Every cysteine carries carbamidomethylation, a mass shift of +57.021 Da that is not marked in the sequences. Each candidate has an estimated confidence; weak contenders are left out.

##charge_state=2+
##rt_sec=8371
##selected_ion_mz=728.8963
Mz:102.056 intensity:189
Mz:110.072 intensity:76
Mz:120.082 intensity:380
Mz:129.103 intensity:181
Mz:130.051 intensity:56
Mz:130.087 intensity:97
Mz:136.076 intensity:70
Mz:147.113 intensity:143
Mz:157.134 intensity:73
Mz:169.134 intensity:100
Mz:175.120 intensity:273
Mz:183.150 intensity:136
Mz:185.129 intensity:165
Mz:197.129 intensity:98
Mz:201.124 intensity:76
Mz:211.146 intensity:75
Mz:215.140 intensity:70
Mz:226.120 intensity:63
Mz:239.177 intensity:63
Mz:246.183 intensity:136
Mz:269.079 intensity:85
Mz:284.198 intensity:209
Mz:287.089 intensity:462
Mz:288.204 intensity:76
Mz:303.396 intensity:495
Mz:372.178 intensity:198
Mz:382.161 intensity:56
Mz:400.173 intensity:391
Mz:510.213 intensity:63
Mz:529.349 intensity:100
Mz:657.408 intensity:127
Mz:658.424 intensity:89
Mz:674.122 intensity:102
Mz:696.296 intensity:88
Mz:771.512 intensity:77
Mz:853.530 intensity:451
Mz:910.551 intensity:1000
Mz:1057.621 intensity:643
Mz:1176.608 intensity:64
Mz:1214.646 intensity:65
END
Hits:
#1 [+27.9949]-EEIFGPVQQLIR [likely]
Precursor neutral mass: 1455.778 Da
Matched peaks:
102.056	immonium E
120.082	immonium F
130.051	a1
169.134	int(PV-CO)
175.120	y1
197.129	int(PV)
269.079	b2-H2O
287.089	b2
288.204	y2
372.178	a3
382.161	b3-H2O
400.173	b3
529.349	y4
657.408	y5
853.530	y7
910.551	y8
1057.621	y9

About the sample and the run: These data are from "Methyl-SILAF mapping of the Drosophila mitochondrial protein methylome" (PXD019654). Sample organism: Drosophila melanogaster. Cleavage enzyme: trypsin. Fragmentation used: HCD.